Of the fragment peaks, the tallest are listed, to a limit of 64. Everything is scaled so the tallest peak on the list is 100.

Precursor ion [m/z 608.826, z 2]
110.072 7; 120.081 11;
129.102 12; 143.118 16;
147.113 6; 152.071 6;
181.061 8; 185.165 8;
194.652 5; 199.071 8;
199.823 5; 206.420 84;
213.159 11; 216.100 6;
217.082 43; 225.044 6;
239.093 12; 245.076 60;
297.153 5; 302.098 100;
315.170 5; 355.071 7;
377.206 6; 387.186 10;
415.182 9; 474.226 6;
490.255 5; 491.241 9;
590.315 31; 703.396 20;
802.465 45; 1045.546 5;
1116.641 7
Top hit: DEGIVIVNTEK [99%]
Chemical formula: C52H89N13O20; Share of listed intensity explained: 64%; Bonds covered: 8 of 10; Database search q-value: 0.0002; Observed mass: 1215.637 Da; Residues whose order the peaks leave open: D1-E2, T9-E10
Labelled peaks: 129.10 [y1-H2O] | 147.11 [y1] | 185.17 [IV-CO internal] | 213.16 [IV internal] | 216.10 [NT internal] | 217.08 [a2] | 245.08 [b2] | 302.10 [b3] | 377.21 [y3] | 387.19 [a4] | 415.18 [b4] | 491.24 [y4] | 590.32 [y5] | 703.40 [y6] | 802.47 [y7]

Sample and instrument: Source species: Pyrococcus furiosus. Experimental condition: strain: HisOnly; material: His-tag affinity eluate from cell lysate; genotype: plasmid expressing 6xHis-tag only; treatment: pulldown bait: His-tag only (control); time: 12 hours growth; medium: half-strength SME with yeast extract, peptone, pyruvate; setting: 95 °C, anaerobic. Protease: trypsin. Acquisition instrument: Q Exactive HF.